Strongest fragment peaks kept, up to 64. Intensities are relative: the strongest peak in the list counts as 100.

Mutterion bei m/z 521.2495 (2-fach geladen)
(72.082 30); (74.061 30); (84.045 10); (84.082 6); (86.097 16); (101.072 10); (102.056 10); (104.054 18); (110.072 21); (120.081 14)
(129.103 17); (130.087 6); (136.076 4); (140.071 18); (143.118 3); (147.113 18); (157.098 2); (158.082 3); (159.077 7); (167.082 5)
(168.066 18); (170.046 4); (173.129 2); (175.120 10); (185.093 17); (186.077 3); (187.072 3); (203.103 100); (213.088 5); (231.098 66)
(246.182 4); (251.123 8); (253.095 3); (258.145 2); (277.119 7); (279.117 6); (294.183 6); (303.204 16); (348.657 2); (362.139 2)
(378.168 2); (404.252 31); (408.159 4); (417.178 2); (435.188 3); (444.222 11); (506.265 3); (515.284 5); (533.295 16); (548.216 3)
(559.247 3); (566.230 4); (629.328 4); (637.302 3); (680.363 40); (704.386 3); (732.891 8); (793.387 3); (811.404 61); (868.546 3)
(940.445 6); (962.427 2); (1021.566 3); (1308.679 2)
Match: TEMFETGVK, 99%
Modified residues: none | Elemental formula: C45H72N10O16S | Explained intensity: 74% | Bonds covered: 8 of 8 | Protein match: ATP synthase subunit beta (atpD, A0ABY3YZ45)
What each peak is:
203.103 a2
231.098 b2
811.404 y7
680.363 y6
404.252 y4
74.061 a1
72.082 immonium V
147.113 y1
104.054 immonium M
129.103 y1-H2O
303.204 y3
533.295 y5
120.081 immonium F
84.045 immonium E-H2O
102.056 immonium E
251.123 int(MF-CO)
277.119 int(FE)
159.077 int(TG)
130.087 y1-NH3
279.117 int(MF)
84.082 immonium K-NH3
940.445 y8
213.088 b2-H2O
515.284 y5-H2O
246.182 y2
408.159 int(EMF)
793.387 y7-H2O
435.188 int(FETG)
258.145 y5-H2O(2+)
157.098 int(GV)
378.168 int(FET)
362.139 b3

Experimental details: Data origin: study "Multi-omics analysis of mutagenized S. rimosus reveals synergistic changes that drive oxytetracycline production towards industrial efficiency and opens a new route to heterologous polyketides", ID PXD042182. The origin of the sample is Streptomyces rimosus subsp. rimosus. Experimental condition: material: cells. The digestion used trypsin. The instrument used was Q Exactive HF. The peak lists were processed by MaxQuant, which moves fragments of known charge to their 1+ m/z.